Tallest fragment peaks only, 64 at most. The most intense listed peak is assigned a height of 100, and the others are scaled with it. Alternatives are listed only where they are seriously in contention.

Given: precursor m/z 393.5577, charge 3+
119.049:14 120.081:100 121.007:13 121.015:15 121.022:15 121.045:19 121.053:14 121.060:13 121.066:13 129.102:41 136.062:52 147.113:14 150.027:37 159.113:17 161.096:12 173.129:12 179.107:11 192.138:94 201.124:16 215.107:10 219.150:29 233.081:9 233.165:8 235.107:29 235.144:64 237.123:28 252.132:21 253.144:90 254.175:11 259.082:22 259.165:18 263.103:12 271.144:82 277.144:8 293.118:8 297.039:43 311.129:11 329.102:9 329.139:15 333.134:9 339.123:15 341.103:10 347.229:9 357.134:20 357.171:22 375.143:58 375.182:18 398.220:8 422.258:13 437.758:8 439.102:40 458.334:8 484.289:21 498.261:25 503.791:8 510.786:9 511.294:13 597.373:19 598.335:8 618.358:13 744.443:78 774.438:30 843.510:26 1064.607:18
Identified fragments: 147.113 -> y1 +K | 347.229 -> y3 +TV | 484.289 -> y4 +H | 597.373 -> y5 +L | 744.443 -> y6 +F | 843.510 -> y7 +V | 422.258 -> y7++ | 503.791 -> y8++ +Y | 129.102 -> y1-H2O | 120.081 -> imm(F)
Proposed peptide: ATYVFLHTVK
Posterior probability: 0.99
PTMs: none
Molecular formula: C57H87N13O14
Theoretical neutral mass: 1177.6495 Da
Mass error: +1.5 ppm
Cleavages seen: 7 of 9
From protein: ORM1-like protein 2 (ORMDL2, Q53FV1)
Protein positions: 59-68
Taxon: Homo sapiens
Neutral mass: 1177.651 Da
Order not fixed by the main ion series: A1-T2, T8-V9

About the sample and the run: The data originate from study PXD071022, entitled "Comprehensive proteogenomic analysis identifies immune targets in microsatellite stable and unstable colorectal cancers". This one is from Homo sapiens. The sample: material: primary tumor tissue (colon); clinical group: colorectal adenocarcinoma; extract: HLA class I peptides (W6/32 immunoprecipitation). Measurement was carried out with no protease digestion. Mass spectrometer used: Orbitrap Ascend.